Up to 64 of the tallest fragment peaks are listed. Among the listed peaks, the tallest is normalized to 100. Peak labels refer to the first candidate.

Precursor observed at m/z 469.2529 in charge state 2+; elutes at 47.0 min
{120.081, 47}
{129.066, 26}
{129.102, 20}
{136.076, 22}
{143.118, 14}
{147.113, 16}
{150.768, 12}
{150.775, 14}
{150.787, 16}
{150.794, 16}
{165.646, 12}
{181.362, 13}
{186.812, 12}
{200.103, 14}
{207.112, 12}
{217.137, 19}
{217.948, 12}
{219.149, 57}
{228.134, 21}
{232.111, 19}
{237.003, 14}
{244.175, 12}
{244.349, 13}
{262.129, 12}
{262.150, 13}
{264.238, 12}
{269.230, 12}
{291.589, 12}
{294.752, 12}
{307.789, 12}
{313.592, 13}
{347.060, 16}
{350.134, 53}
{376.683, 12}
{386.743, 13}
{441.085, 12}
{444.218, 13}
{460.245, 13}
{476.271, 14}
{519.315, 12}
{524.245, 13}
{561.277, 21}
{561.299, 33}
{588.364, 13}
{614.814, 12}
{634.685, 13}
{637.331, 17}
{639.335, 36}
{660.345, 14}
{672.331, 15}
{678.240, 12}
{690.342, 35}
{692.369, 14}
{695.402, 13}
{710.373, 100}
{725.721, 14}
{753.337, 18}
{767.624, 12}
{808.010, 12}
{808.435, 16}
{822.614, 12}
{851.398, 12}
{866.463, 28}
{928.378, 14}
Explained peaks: 710.373 y6; 350.134 int. AYD; 639.335 y5; 690.342 b7; 866.463 y8; 129.066 b2; 136.076 Imm-Y; 228.134 b3; 129.102 y1-H2O; 147.113 y1; 672.331 b7-H2O; 476.271 y4; 460.245 p-H2O++
Peptide matches:
#1 AGVAYDITK: very high, 99%
Precursor mass error: -0.4 ppm; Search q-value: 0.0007; Protein's organism: Chlamydomonas reinhardtii; Neutral mass: 936.491 Da; Stretches of unproven order: D6-I7

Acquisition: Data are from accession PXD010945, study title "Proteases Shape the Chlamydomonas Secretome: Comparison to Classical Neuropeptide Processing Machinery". Organism(s): Chlamydomonas reinhardtii. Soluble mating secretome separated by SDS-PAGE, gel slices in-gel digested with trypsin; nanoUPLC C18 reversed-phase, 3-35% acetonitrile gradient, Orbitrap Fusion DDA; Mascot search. Experimental condition: material: soluble secretome of mating gametes; extract: SDS-PAGE gel slice, tryptic digest. Enzyme: trypsin. The instrument in this experiment was Orbitrap Fusion.